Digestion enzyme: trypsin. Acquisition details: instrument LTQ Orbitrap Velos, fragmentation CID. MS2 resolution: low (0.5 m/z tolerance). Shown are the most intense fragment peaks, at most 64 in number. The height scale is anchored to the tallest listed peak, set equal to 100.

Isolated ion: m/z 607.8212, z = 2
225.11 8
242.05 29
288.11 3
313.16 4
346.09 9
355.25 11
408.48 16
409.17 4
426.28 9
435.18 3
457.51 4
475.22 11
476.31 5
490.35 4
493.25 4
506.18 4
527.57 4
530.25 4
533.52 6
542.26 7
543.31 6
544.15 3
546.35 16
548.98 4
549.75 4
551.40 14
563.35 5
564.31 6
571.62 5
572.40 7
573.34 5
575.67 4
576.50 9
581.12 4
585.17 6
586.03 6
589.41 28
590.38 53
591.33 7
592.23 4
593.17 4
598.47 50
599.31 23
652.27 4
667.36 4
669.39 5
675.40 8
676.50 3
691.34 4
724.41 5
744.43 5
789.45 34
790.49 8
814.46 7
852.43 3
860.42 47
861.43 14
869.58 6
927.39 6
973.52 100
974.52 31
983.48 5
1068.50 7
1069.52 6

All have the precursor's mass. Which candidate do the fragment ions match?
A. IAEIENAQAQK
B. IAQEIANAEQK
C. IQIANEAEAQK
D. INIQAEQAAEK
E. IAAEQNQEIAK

Answer: C

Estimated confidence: 99%
Annotated peaks: 346.09 -> y3, 475.22 -> y4, 546.35 -> y5, 675.40 -> y6, 789.45 -> y7, 860.42 -> y8, 973.52 -> y9, 551.40 -> y10++, 242.05 -> b2, 355.25 -> b3, 426.28 -> b4, 669.39 -> b6, 869.58 -> b8, 1068.50 -> b10, 225.11 -> b2-NH3, 409.17 -> b4-NH3, 652.27 -> b6-NH3, 852.43 -> b8-NH3, 598.47 -> precursor-H2O++, 676.50 -> y6 M+1, 790.49 -> y7 M+1, 861.43 -> y8 M+1, 974.52 -> y9 M+1, 1069.52 -> b10 M+1